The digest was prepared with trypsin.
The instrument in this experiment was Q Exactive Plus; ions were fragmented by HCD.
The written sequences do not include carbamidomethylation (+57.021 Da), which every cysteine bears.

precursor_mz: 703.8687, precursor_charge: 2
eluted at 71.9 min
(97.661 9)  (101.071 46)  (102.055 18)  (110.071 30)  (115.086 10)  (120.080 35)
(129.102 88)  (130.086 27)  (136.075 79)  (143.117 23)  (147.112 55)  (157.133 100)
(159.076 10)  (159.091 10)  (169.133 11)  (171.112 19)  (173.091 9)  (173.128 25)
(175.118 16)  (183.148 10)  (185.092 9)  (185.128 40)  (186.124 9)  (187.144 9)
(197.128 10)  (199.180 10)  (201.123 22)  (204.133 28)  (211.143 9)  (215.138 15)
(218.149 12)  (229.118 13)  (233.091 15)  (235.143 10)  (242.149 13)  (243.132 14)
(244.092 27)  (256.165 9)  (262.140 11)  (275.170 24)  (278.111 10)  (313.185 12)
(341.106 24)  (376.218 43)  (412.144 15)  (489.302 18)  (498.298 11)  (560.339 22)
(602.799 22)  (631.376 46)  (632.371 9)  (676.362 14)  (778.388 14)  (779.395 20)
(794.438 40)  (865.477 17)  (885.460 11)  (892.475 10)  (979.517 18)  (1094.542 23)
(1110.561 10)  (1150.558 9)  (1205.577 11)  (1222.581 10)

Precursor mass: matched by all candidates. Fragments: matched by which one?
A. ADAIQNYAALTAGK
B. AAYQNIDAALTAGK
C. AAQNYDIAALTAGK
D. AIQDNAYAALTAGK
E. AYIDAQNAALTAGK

D

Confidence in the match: secure, 99%
Peaks accounted for:
y1	147.112
y2	204.133
y3	275.170
y4	376.218
y5	489.302
y6	560.339
y7	631.376
y8	794.438
y9	865.477
y10	979.517
y11	1094.542
b2	185.128
b3	313.185
y1-H2O	129.102
y1-NH3	130.086
y2-H2O	186.124
y12-NH3	1205.577
y12-H2O 2+	602.799
a2	157.133
internal TA	173.091
internal LT-CO	187.144
internal LT-H2O	197.128
internal LT	215.138
internal IQ	242.149
internal QD	244.092
internal AAL	256.165
imm(Q)	101.071
imm(Y)	136.075